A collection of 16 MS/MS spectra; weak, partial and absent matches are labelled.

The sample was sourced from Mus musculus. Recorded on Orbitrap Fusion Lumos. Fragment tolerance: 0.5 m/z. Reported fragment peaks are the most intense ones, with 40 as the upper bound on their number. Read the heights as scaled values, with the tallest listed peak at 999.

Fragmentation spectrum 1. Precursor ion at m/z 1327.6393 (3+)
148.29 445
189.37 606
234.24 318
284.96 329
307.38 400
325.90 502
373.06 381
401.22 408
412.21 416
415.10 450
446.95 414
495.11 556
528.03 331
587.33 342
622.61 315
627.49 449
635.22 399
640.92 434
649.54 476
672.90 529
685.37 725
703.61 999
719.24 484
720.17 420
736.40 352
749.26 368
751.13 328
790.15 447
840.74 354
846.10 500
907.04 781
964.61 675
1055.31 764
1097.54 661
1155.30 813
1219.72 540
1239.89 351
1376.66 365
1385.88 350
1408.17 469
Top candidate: no confident match
Measured neutral mass: 3979.896 Da

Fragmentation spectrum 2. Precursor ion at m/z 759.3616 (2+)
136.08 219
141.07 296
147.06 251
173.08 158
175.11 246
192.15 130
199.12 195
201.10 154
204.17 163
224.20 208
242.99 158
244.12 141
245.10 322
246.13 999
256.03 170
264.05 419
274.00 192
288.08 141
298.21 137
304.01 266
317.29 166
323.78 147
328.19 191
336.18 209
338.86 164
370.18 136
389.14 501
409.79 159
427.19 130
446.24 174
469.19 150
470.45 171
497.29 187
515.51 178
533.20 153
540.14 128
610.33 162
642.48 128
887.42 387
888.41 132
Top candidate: [Acetyl]-EPAPT[Phospho]QKPVEAAR as its M+2 isotope, weak / [Acetyl]-EPAPT[Phospho]Q[Deamidated]KPVEAAR as its M+1 isotope, very weak / GESENEIEDNLLR, very weak
Measured neutral mass: 1516.709 Da (M+2 peak)
Labelled peaks (best match):
136.08 219 "none"
141.07 296 "none"
147.06 251 "none"
173.08 158 "none"
175.11 246 "y1+"
192.15 130 "none"
199.12 195 "none"
201.10 154 "none"
204.17 163 "none"
224.20 208 "none"
242.99 158 "none"
244.12 141 "none"
245.10 322 "none"
246.13 999 "y2+"
256.03 170 "none"
264.05 419 "none"
274.00 192 "none"
288.08 141 "none"
298.21 137 "none"
304.01 266 "none"
317.29 166 "y3+"
323.78 147 "none"
328.19 191 "none"
336.18 209 "none"
338.86 164 "none"
370.18 136 "none"
389.14 501 "b7-H3PO4++"
409.79 159 "none"
427.19 130 "none"
446.24 174 "y4+"
469.19 150 "none"
470.45 171 "none"
497.29 187 "none"
515.51 178 "none"
533.20 153 "none"
540.14 128 "none"
610.33 162 "none"
642.48 128 "y6+"
887.42 387 "none"
888.41 132 "none"

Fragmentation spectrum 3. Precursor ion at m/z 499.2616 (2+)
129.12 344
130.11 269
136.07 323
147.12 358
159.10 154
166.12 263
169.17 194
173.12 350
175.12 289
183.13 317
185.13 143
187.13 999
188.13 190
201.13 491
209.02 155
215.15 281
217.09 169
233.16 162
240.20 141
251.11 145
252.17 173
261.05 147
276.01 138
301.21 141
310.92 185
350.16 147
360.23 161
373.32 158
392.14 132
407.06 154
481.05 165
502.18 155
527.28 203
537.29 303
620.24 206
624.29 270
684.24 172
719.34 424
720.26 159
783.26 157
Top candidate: LM[Oxidation]VS[Phospho]PLLK as its M+1 isotope, weak
Measured neutral mass: 996.509 Da (M+1 peak)
Labelled peaks:
129.12 344 "y1-H2O+"
130.11 269 "none"
136.07 323 "none"
147.12 358 "y1+"
159.10 154 "none"
166.12 263 "none"
169.17 194 "none"
173.12 350 "none"
175.12 289 "none"
183.13 317 "none"
185.13 143 "none"
187.13 999 "none"
188.13 190 "none"
201.13 491 "none"
209.02 155 "none"
215.15 281 "none"
217.09 169 "none"
233.16 162 "a2+"
240.20 141 "none"
251.11 145 "none"
252.17 173 "none"
261.05 147 "b2+"
276.01 138 "none"
301.21 141 "none"
310.92 185 "none"
350.16 147 "none"
360.23 161 "b3+"
373.32 158 "y3+"
392.14 132 "none"
407.06 154 "none"
481.05 165 "none"
502.18 155 "none"
527.28 203 "b4+"
537.29 303 "none"
620.24 206 "none"
624.29 270 "b5+"
684.24 172 "none"
719.34 424 "b6-H2O+ or y6-NH3+"
720.26 159 "none"
783.26 157 "none"

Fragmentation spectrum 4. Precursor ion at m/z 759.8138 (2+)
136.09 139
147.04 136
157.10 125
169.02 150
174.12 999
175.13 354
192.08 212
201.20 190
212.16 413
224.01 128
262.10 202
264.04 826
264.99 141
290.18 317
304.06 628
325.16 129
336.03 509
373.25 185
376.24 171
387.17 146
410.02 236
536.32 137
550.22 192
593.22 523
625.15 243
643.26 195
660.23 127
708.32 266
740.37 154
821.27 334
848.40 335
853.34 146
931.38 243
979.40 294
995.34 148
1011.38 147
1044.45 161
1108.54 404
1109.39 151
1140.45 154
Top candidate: none found
Measured neutral mass: 1517.613 Da

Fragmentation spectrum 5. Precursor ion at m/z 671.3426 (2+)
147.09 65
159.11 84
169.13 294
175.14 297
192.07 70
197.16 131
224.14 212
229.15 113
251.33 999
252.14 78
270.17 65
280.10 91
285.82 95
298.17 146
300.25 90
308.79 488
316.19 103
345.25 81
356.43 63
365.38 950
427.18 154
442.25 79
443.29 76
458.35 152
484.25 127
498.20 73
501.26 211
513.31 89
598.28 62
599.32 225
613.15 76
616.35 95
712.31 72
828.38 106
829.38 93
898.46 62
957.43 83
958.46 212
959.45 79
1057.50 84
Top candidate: not identified
Measured neutral mass: 1340.671 Da

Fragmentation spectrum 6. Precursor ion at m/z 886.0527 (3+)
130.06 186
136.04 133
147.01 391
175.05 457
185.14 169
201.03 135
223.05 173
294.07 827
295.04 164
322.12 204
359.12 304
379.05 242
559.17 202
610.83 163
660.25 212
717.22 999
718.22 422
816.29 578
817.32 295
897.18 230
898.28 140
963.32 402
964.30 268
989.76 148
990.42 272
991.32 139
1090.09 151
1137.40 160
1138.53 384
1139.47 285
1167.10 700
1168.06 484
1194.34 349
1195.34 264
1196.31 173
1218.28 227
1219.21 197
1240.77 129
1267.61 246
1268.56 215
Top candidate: no reliable match
Measured neutral mass: 2655.136 Da

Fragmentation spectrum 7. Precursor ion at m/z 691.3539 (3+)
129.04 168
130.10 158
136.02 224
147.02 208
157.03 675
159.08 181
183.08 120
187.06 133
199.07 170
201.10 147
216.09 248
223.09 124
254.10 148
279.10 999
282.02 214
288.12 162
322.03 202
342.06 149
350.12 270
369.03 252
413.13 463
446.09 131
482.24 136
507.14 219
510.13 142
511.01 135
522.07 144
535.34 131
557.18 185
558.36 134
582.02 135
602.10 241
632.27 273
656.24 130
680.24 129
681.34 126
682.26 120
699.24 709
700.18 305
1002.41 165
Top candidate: unassigned
Measured neutral mass: 2071.040 Da

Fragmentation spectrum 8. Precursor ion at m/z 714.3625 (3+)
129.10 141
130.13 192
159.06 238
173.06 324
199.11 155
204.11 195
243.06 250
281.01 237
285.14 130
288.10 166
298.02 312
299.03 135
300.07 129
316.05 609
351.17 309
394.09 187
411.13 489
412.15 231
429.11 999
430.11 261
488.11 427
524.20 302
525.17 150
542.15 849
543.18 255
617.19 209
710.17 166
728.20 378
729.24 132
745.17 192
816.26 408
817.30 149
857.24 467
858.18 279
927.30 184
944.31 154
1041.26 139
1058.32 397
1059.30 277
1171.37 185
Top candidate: no peptide assigned
Measured neutral mass: 2140.066 Da

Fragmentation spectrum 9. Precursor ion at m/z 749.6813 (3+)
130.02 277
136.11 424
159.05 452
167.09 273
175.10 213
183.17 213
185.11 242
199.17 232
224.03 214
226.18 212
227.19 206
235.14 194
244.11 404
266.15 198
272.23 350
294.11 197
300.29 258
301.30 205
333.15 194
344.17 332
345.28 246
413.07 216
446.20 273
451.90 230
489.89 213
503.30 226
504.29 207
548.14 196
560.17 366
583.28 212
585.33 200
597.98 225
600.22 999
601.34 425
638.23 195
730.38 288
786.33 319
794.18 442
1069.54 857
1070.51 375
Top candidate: unidentified
Measured neutral mass: 2246.022 Da

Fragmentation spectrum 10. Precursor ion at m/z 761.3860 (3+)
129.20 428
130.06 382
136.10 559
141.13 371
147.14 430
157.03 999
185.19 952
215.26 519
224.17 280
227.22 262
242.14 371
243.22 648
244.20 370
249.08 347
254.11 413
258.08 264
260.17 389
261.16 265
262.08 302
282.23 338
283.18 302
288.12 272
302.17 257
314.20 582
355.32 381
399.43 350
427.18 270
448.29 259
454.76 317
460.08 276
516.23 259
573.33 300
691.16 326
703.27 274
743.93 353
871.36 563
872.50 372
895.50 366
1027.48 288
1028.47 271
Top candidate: unidentified
Measured neutral mass: 2281.136 Da

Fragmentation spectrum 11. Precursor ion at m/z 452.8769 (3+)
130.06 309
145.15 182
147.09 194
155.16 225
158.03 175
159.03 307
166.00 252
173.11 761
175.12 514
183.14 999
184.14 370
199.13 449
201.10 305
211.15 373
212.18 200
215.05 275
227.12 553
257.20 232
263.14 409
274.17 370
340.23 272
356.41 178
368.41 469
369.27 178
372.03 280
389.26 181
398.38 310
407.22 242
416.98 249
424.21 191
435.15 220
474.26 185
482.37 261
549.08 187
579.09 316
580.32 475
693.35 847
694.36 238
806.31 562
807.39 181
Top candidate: no confident match
Measured neutral mass: 1355.609 Da

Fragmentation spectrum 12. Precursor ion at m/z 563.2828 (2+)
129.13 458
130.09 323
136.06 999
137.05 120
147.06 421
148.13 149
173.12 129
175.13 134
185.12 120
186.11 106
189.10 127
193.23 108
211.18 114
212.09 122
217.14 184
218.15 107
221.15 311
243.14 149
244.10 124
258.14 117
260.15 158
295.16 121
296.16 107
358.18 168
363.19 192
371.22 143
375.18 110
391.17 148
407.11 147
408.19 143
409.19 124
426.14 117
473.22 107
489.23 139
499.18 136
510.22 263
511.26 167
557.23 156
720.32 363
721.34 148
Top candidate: QT[Phospho]TVIQDLK, weak / QTT[Phospho]VIQDLK, weak
Localization is not certain.
Measured neutral mass: 1124.551 Da
Labelled peaks (best match):
129.13 458 "y1-H2O+"
130.09 323 "none"
136.06 999 "none"
137.05 120 "none"
147.06 421 "y1+"
148.13 149 "none"
173.12 129 "none"
175.13 134 "none"
185.12 120 "none"
186.11 106 "none"
189.10 127 "none"
193.23 108 "none"
211.18 114 "none"
212.09 122 "b2-H3PO4+"
217.14 184 "none"
218.15 107 "none"
221.15 311 "none"
243.14 149 "y2-NH3+ or y4-H2O++"
244.10 124 "none"
258.14 117 "none"
260.15 158 "y2+"
295.16 121 "none"
296.16 107 "none"
358.18 168 "y3-NH3+ or y6++"
363.19 192 "none"
371.22 143 "none"
375.18 110 "y3+"
391.17 148 "none"
407.11 147 "none"
408.19 143 "none"
409.19 124 "none"
426.14 117 "none"
473.22 107 "none"
489.23 139 "none"
499.18 136 "y8++"
510.22 263 "b4+"
511.26 167 "none"
557.23 156 "none"
720.32 363 "none"
721.34 148 "none"

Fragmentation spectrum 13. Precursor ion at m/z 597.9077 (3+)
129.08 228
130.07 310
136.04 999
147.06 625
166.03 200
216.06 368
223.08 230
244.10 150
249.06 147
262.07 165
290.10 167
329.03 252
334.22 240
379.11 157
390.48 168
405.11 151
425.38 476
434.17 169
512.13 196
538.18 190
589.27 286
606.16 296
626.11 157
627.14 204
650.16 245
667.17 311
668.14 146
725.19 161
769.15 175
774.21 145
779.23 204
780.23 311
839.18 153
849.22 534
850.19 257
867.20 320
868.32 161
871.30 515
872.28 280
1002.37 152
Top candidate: no peptide assigned
Measured neutral mass: 1790.701 Da

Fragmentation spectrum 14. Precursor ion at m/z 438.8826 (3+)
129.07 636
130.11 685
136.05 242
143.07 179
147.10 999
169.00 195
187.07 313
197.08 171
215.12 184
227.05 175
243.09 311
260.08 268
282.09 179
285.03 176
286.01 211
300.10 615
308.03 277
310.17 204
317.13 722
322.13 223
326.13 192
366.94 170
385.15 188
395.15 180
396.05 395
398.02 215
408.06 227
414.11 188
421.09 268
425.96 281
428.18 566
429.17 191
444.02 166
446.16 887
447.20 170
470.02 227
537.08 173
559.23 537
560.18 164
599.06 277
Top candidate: unidentified
Measured neutral mass: 1313.626 Da

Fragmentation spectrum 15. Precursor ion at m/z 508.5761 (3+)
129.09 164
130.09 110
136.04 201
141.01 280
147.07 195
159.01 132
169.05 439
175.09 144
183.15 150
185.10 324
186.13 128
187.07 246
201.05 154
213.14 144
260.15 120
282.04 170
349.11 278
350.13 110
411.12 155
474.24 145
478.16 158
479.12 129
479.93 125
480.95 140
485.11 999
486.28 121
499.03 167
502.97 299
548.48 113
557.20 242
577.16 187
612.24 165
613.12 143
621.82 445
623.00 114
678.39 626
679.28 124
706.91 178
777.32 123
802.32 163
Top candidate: unassigned
Measured neutral mass: 1522.706 Da

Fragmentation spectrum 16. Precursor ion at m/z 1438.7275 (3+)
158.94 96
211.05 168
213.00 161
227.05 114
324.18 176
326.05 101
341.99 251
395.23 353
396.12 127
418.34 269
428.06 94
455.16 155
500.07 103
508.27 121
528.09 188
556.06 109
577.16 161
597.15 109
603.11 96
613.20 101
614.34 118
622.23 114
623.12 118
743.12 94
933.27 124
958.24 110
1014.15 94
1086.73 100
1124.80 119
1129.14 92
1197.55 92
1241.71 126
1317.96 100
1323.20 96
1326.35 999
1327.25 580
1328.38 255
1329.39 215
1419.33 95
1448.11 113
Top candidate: no reliable match
Measured neutral mass: 4313.161 Da